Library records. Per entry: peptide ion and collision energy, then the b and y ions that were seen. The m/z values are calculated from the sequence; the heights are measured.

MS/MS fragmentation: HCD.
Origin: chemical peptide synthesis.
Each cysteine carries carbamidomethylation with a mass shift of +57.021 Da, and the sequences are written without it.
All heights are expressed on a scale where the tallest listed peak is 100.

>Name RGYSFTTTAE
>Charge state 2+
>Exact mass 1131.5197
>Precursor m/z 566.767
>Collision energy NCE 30
985.4738 <62%> [b9]
914.4366 <68%> [b8]
813.3890 <39%> [b7]
712.3413 <44%> [b6]
611.2936 <37%> [b5]
464.2252 <7%> [b4]
356.6743 <32%> [b6^2+]
320.1452 <15%> [y3]
219.0975 <76%> [y2]
148.0604 <100%> [y1]

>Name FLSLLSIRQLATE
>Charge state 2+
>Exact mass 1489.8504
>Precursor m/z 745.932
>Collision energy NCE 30
1343.7893 <5%> [y12]
1242.7568 <39%> [b11]
1230.7052 <76%> [y11]
1171.7197 <26%> [b10]
1143.6732 <27%> [y10]
1058.6357 <12%> [b9]
1030.5891 <68%> [y9]
930.5771 <9%> [b8]
917.5051 <100%> [y8]
830.4730 <23%> [y7]
717.3890 <31%> [y6]
574.3599 <6%> [b5]
561.2878 <5%> [y5]
529.8215 <11%> [b9^2+]
461.2758 <13%> [b4]
348.1918 <46%> [b3]
320.1452 <10%> [y3]
261.1598 <58%> [b2]
249.1081 <57%> [y2]
148.0604 <31%> [y1]

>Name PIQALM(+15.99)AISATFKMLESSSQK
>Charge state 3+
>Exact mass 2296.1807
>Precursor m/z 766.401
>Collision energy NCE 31
1627.8359 <5%> [y15]
1556.7988 <5%> [y14]
1443.7148 <31%> [y13]
1356.6827 <12%> [y12]
1285.6456 <19%> [y11]
1260.6656 <2%> [b12]
1184.5980 <18%> [y10]
1100.5713 <14%> [y20^2+]
1044.0292 <88%> [y19^2+]
1037.5295 <29%> [y9]
1012.5496 <52%> [b10]
1012.0156 <41%> [b19^2+]
979.9999 <65%> [y18^2+]
944.4814 <49%> [y17^2+]
941.5125 <2%> [b9]
909.4346 <54%> [y8]
887.9393 <46%> [y16^2+]
881.4675 <2%> [b16^2+]
854.4804 <11%> [b8]
816.9462 <2%> [b15^2+]
814.4216 <36%> [y15^2+]
778.9031 <20%> [y14^2+]
778.3941 <30%> [y7]
760.4042 <11%> [b14^2+]
741.3964 <21%> [b7]
722.3610 <39%> [y13^2+]
678.8450 <9%> [y12^2+]
670.3593 <14%> [b6]
665.3101 <26%> [y6]
643.3265 <11%> [y11^2+]
592.8026 <6%> [y10^2+]
536.2675 <35%> [y5]
523.3239 <18%> [b5]
519.2684 <12%> [y9^2+]
449.2354 <12%> [y4]
410.2398 <52%> [b4]
362.2034 <12%> [y3]
339.2027 <94%> [b3]
275.1714 <8%> [y2]
211.1441 <100%> [b2]
147.1128 <20%> [y1]

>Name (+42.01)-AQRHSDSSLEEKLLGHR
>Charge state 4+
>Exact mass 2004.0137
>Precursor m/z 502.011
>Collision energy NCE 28
1282.5658 <3%> [b11]
1153.5232 <5%> [b10]
1024.4806 <4%> [b9]
911.3966 <5%> [b8]
852.5050 <3%> [y7]
762.3761 <4%> [b13^2+]
737.3325 <4%> [b6]
735.8810 <8%> [y13^2+]
723.4624 <5%> [y6]
705.8340 <15%> [b12^2+]
692.3650 <8%> [y12^2+]
641.7866 <45%> [b11^2+]
634.8515 <16%> [y11^2+]
631.3293 <10%> [y16^3+]
610.9746 <5%> [b16^3+]
595.3674 <62%> [y5]
591.3355 <6%> [y10^2+]
588.6431 <5%> [y15^3+]
577.2653 <59%> [b10^2+]
547.8195 <6%> [y9^2+]
546.2812 <7%> [b14^3+]
535.2736 <11%> [b4]
512.7440 <17%> [b9^2+]
508.5865 <31%> [b13^3+]
491.2774 <6%> [y8^2+]
482.2834 <100%> [y4]
470.8918 <2%> [b12^3+]
456.2019 <28%> [b8^2+]
426.7561 <16%> [y7^2+]
412.6859 <11%> [b7^2+]
398.2146 <8%> [b3]
362.2348 <12%> [y6^2+]
312.1779 <5%> [y2]
311.6564 <11%> [b5^2+]
298.1874 <11%> [y5^2+]
268.1404 <15%> [b4^2+]
241.6453 <4%> [y4^2+]
175.1190 <18%> [y1]

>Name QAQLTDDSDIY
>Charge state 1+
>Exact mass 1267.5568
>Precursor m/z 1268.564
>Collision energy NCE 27
1087.4902 <46%> [b10]
1069.4684 <54%> [y9]
974.4061 <91%> [b9]
941.4099 <19%> [y8]
859.3792 <16%> [b8]
828.3257 <25%> [y7]
772.3472 <31%> [b7]
657.3203 <19%> [b6]
542.2933 <24%> [b5]
441.2456 <40%> [b4]
328.1616 <100%> [b3]
200.1030 <19%> [b2]

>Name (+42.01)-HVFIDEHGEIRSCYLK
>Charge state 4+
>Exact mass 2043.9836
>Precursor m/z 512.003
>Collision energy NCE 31
1125.5721 <5%> [y9]
883.9302 <10%> [y14^2+]
810.3959 <44%> [y13^2+]
783.3672 <3%> [b6]
753.8539 <52%> [y12^2+]
696.3405 <12%> [y11^2+]
654.3246 <25%> [b5]
631.8192 <25%> [y10^2+]
622.6453 <19%> [y15^3+]
589.6226 <28%> [y14^3+]
563.2897 <41%> [y9^2+]
541.5842 <11%> [b13^3+]
540.5997 <9%> [y13^3+]
539.2977 <3%> [b4]
502.9050 <5%> [y12^3+]
470.2577 <24%> [y7^2+]
464.5627 <16%> [y11^3+]
460.7167 <3%> [b7^2+]
459.2299 <10%> [b11^3+]
426.2136 <14%> [b3]
421.5485 <18%> [y10^3+]
279.1452 <37%> [b2]
260.1969 <4%> [y2]
180.0768 <100%> [b1]
147.1128 <33%> [y1]

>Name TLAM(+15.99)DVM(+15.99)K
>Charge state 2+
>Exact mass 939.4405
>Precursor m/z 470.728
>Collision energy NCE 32
839.4001 <5%> [y7]
726.3161 <100%> [y6]
655.2789 <24%> [y5]
508.2436 <19%> [y4]
420.2037 <8%> [y7^2+]
393.2166 <12%> [y3]
363.6617 <8%> [y6^2+]
328.1431 <2%> [y5^2+]
294.1482 <26%> [y2]
286.1761 <6%> [b3]
215.1390 <52%> [b2]
147.1128 <8%> [y1]

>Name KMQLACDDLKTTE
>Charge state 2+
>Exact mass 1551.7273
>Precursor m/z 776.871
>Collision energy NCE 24
1203.5861 <56%> [b10]
1165.5405 <22%> [y10]
1075.4911 <78%> [b9]
1052.4564 <33%> [y9]
981.4194 <33%> [y8]
962.4070 <56%> [b8]
847.3801 <22%> [b7]
732.3531 <11%> [b6]
706.3618 <22%> [y6]
703.3444 <89%> [b12^2+]
652.8205 <100%> [b11^2+]
591.3348 <44%> [y5]
572.3225 <22%> [b5]
501.2854 <22%> [b4]
478.2508 <33%> [y4]
350.1558 <33%> [y3]
260.1427 <11%> [b2]
249.1081 <22%> [y2]
148.0604 <11%> [y1]

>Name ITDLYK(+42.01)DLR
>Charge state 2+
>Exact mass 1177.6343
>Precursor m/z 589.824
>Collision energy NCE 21
1065.5575 <33%> [y8]
1004.5299 <3%> [b8]
964.5098 <100%> [y7]
891.4458 <9%> [b7]
849.4829 <20%> [y6]
776.4189 <5%> [b6]
736.3988 <64%> [y5]
606.3134 <10%> [b5]
573.3355 <34%> [y4]
533.2824 <23%> [y8^2+]
482.7585 <13%> [y7^2+]
443.2500 <18%> [b4]
425.2451 <4%> [y6^2+]
403.2299 <15%> [y3]
368.7030 <2%> [y5^2+]
330.1660 <31%> [b3]
288.2030 <20%> [y2]
215.1390 <54%> [b2]
175.1190 <7%> [y1]

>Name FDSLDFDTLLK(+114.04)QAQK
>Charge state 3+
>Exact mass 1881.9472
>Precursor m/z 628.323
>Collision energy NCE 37
1420.7430 <7%> [y11]
1305.7162 <7%> [y10]
1158.6477 <18%> [y9]
1043.6207 <23%> [y8]
942.5731 <22%> [y7]
941.3887 <4%> [b8]
829.4890 <71%> [y6]
716.4050 <80%> [y5]
705.3510 <7%> [b11^2+]
578.2457 <13%> [b5]
474.2671 <44%> [y4]
463.2187 <4%> [b4]
415.2481 <4%> [y6^2+]
358.7061 <4%> [y5^2+]
350.1347 <41%> [b3]
346.2085 <33%> [y3]
275.1714 <17%> [y2]
263.1026 <100%> [b2]
147.1128 <27%> [y1]

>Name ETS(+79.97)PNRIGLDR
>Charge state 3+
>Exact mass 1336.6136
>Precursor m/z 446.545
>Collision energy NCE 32
573.3355 <12%> [y5]
554.2690 <3%> [y9^2+]
470.7698 <100%> [y8^2+]
460.2514 <57%> [y4]
422.2434 <45%> [y7^2+]
403.2299 <11%> [y3]
290.1459 <9%> [y2]
231.0975 <7%> [b2]
202.1186 <1%> [y3^2+]
175.1190 <28%> [y1]

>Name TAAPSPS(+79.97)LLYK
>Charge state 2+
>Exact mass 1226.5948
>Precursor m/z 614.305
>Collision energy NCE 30
1055.5173 <9%> [y9]
984.4802 <43%> [y8]
800.3954 <15%> [y6]
536.3442 <4%> [y4]
528.2623 <32%> [y9^2+]
492.7437 <69%> [y8^2+]
423.2602 <5%> [y3]
400.7013 <5%> [y6^2+]
310.1761 <7%> [y2]
244.1292 <35%> [b3]
173.0921 <100%> [b2]
147.1128 <19%> [y1]